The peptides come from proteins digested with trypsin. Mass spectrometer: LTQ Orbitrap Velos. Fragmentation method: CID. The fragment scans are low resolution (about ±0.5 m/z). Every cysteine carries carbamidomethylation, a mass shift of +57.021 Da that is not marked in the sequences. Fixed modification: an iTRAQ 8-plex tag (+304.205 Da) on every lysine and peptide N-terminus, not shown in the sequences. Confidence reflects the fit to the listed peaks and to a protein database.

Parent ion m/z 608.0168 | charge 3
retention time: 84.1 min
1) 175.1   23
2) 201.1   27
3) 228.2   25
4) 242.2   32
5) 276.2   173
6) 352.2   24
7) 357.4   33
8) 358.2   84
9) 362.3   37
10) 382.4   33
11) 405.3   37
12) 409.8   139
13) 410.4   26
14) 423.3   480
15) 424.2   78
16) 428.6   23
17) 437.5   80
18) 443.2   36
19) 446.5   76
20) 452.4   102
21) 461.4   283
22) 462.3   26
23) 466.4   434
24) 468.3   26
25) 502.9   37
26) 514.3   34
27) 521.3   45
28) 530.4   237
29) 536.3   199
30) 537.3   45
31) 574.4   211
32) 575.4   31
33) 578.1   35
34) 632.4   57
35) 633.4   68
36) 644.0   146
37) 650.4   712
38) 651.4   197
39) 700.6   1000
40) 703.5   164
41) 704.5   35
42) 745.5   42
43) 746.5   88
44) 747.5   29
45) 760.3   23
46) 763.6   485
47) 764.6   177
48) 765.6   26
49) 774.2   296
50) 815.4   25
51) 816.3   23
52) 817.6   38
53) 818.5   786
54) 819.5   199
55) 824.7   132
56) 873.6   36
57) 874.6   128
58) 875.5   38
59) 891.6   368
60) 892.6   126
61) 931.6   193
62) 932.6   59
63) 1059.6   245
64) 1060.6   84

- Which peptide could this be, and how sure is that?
  1. GVLEDIQLNLFTR, probability 0.99

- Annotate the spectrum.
  b10^2 = 700.6, b5 = 818.5, y5 = 650.4, y6 = 763.6, y3 = 423.3, b6^2 = 466.4, y7 = 891.6, b11^2 = 774.2, b2 = 461.4, b7 = 1059.6, b7^2 = 530.4, b3 = 574.4, y4 = 536.3, b5 isotope = 819.5, y5 isotope = 651.4, b6 = 931.6, y6 isotope = 764.6, y2 = 276.2, b4 = 703.5, b9^2 = 644.0, b5^2 = 409.8, b12^2 = 824.7, y7-NH3 = 874.6, y7 isotope = 892.6, b7 isotope = 1060.6, y3 isotope = 424.2, y7^2 = 446.5, y5-NH3 = 633.4, b6 isotope = 932.6, y5-H2O = 632.4, y4 isotope = 537.3, b7-H2O^2 = 521.3, y6-H2O = 745.5, y7-NH3 isotope = 875.5, b1 = 362.3, y3-H2O = 405.3, y8^2 = 502.9, y7-H2O = 873.6, b2-H2O = 443.2, b4 isotope = 704.5, y6^2 = 382.4, b3 isotope = 575.4, b2 isotope = 462.3, y1 = 175.1

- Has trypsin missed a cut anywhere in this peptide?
  There are none.